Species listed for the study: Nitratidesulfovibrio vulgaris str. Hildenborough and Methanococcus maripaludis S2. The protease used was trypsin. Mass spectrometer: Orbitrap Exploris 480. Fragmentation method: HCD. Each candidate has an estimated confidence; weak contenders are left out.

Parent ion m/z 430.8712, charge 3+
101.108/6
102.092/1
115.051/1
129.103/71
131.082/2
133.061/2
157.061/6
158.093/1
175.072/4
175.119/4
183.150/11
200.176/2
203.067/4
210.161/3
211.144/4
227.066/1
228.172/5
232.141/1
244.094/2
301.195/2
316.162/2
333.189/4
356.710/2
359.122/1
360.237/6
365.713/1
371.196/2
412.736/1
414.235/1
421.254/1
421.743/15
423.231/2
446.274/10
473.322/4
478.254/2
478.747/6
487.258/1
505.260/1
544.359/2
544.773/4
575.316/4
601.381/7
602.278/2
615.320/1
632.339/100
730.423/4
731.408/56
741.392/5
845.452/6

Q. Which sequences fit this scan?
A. SDDQDEGAIGKR
Confidence: 0.99

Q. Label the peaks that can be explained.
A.
m/z 601.381: y6
m/z 845.452: y8
m/z 360.237: y3
m/z 478.747: y9-NH3++
m/z 101.108: imm(K)
m/z 203.067: b2
m/z 544.773: y10++
m/z 175.119: y1
m/z 473.322: y4
m/z 175.072: a2
m/z 730.423: y7
m/z 423.231: y8++
m/z 478.254: y9-H2O++
m/z 544.359: y5
m/z 356.710: y7-H2O++
m/z 301.195: y6++
m/z 487.258: y9++
m/z 158.093: y1-NH3
m/z 365.713: y7++
Probably co-isolated: KVGEITGR (2+), giving b2 228.172, y2 232.141, y3 333.189, b4 414.235, y4 446.274, y5 575.316, y6 632.339, y7 731.408